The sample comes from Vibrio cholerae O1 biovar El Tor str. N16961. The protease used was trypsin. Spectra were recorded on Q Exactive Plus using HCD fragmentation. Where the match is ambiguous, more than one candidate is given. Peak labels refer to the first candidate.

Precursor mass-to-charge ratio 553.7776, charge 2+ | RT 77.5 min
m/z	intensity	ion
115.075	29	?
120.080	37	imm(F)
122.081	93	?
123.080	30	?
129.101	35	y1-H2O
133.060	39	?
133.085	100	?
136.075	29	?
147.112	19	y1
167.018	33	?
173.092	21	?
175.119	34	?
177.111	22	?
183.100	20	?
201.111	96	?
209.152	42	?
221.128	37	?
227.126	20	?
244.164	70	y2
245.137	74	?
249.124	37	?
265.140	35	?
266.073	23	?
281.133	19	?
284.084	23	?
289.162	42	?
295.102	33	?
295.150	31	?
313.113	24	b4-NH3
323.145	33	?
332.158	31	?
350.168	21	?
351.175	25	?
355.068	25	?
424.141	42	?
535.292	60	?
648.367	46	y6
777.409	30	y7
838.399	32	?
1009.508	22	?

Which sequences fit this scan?
GNGTELSGFPK (98%)